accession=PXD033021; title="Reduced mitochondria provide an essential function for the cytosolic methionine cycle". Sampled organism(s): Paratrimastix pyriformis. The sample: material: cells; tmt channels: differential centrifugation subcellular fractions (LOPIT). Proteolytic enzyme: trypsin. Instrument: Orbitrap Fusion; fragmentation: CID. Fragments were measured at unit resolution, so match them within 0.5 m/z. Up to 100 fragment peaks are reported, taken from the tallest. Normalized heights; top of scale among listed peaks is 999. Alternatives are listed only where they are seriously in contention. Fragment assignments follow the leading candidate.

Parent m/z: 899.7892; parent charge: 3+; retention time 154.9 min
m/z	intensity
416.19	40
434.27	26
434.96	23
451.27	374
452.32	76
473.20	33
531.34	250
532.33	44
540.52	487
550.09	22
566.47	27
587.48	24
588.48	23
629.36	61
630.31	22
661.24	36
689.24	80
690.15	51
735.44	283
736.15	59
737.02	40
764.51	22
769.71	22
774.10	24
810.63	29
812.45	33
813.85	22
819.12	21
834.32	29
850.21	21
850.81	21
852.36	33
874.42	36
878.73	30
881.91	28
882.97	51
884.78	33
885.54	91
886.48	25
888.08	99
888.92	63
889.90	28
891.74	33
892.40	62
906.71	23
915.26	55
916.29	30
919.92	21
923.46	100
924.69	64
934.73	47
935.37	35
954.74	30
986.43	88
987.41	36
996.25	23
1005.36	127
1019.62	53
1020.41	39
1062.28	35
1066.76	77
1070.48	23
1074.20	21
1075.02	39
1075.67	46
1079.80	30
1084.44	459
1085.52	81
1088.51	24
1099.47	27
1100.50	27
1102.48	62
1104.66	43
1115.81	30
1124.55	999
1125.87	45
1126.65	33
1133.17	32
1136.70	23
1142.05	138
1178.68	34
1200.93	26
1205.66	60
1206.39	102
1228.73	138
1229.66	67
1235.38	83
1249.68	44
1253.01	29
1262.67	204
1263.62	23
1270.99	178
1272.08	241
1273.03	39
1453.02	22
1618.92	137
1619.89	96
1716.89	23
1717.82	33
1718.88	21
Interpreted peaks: y3 +YLR = 451.27, y7 = 923.46, y8^2 +R = 540.52, y12^2 = 735.44, y17^2 = 1005.36, y19^2 +GT = 1084.44, y20^2 +D = 1142.05, b1 +[+229.1629]-W = 416.19, b2 +D = 531.34, b4 +GT = 689.24, b7 +PEA = 986.43, b8 +L = 1099.47, b9 +E = 1228.73, b13 = 1618.92, b14^2 +R = 888.08, b18^2 = 1124.55, b19^2 +Y = 1205.66, y3 M+1 = 452.32, b2 M+1 = 532.33, b7 M+1 = 987.41, b9 M+1 = 1229.66, b13 M+1 = 1619.89
Best candidate: [+229.1629]-WDGTPEALEGFADRPFLDYLR
Probability correct: 99%
Mods: a TMT 6/10/11-plex tag on the N-terminus | Molecular formula: C122[13C]4H182N29[15N]O36 | Calculated monoisotopic mass: 2696.3438 Da | Precursor mass error: +0.7 ppm | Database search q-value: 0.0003 | Protein match: Rab proteins geranylgeranyltransferase component A (PAPYR_4445, A0ABQ8UKE3) | Protein positions: 174-194 | Taxon: Paratrimastix pyriformis | Neutral mass: 2696.346 Da | Stretches of unproven order: G3-T4, P5-A7, G10-D13, P15-D18, L20-R21